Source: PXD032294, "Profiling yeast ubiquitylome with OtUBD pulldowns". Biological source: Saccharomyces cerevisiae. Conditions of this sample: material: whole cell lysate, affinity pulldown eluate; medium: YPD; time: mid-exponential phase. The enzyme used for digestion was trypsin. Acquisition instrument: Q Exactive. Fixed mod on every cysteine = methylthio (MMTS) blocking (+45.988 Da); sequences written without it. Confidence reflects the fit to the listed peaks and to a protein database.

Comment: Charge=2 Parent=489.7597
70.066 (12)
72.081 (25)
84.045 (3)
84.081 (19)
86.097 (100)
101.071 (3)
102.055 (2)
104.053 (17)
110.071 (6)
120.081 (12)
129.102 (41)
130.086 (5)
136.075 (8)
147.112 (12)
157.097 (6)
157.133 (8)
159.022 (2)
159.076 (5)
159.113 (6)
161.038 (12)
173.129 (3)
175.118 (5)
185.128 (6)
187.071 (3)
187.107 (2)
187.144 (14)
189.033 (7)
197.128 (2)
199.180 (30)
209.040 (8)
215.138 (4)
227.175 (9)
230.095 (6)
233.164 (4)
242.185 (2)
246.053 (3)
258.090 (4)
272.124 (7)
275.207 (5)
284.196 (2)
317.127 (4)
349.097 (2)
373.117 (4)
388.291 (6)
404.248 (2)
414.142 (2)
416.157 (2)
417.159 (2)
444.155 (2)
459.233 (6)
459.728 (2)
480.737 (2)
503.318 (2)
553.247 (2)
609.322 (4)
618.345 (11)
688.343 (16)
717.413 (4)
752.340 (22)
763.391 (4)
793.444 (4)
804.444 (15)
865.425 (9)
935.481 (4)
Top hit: ILAQCLSGK (99%)
Formula: C41H75N11O12S2 | Calculated monoisotopic mass: 977.5038 Da | Error: +1.1 ppm | Intensity explained: 49% | Bond coverage: 6 of 8 | Measured neutral mass: 977.505 Da
Assignments:
- 84.045: imm Q-NH3
- 84.081: imm K-NH3
- 86.097: imm L/I
- 101.071: imm Q
- 129.102: y_1-H2O
- 130.086: y_1-NH3
- 147.112: y_1
- 187.107: y_2-NH3
- 199.180: a_2
- 227.175: b_2
- 349.097: AQC internal
- 404.248: y_4
- 553.247: y_5
- 688.343: b_6
- 752.340: y_7
- 865.425: y_8